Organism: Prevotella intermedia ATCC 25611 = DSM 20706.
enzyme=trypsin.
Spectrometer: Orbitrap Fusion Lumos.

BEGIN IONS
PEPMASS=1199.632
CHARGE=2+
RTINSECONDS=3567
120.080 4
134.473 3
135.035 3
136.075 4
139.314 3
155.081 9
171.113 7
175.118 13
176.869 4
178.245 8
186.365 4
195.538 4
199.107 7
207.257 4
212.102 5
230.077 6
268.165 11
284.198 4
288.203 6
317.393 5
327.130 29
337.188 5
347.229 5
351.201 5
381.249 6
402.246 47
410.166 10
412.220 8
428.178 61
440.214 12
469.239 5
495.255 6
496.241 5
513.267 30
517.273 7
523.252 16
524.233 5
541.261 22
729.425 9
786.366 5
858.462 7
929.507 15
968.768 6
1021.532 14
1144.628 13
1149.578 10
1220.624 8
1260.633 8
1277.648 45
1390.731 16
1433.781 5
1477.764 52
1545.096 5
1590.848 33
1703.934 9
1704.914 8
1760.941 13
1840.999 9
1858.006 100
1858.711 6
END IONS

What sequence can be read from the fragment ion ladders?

A neutral mass of 2397.249 Da follows from the precursor at m/z 1199.632 with charge 2+.

We read the y series from the C-terminus, starting from water plus a proton (19.018):
y1 175.118: +156.100 = R
y2 288.203: +113.085 = L/I
y3 402.246: +114.043 = N
y4 517.273: +115.027 = D
y6 729.425: +212.152 = maybe L/I + V; order not shown
y7 858.462: +129.037 = E
y8 1021.532: +163.070 = Y
y10 1220.624: +199.092 = maybe A + Q; order not shown
y11 1277.648: +57.024 = G
y12 1390.731: +113.083 = L/I
y13 1477.764: +87.033 = S
y14 1590.848: +113.084 = L/I
y15 1703.934: +113.086 = L/I
y16 1760.941: +57.007 = G
y17 1858.006: +97.065 = P
MH+ minus the last y ion: 540.25 = a stretch that the mass alone does not identify

b ladder as read from the N-terminus, with a proton (1.007) as the base:
b2 199.107: +198.100 = maybe P + T; order not shown
b4 428.178: +229.071 = maybe D + N; order not shown
b5 541.261: +113.083 = L/I

That gives (198.100 Da)(229.071 Da)LPGLLSLG(199.092 Da)YE(212.152 Da)DNLR; these steps do not settle the rest. L is written for L/I.

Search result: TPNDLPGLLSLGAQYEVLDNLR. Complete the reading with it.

TP weighs 198.100, for the gap of 198.100.
ND weighs 229.070, for the gap of 229.071.
AQ weighs 199.096, for the gap of 199.092.
VL weighs 212.152, for the gap of 212.152.
Total: 2397.254 Da calculated, 2397.249 Da from the precursor.

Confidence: 99%
Explained peaks: 175.118 y1, 288.203 y2, 402.246 y3, 517.273 y4, 729.425 y6, 858.462 y7, 1021.532 y8, 1220.624 y10, 1277.648 y11, 1390.731 y12, 1477.764 y13, 1590.848 y14, 1703.934 y15, 1760.941 y16, 1858.006 y17, 929.507 y17^2, 199.107 b2, 428.178 b4, 541.261 b5, 410.166 b4-H2O, 523.252 b5-H2O, 524.233 b5-NH3, 171.113 a2, 513.267 a5, 155.081 internal PG, 212.102 internal PN, 230.077 internal ND, 268.165 internal LPG, 284.198 internal GLL, 327.130 internal PND, 381.249 internal LPGL, 440.214 internal PNDL, 136.075 immonium Y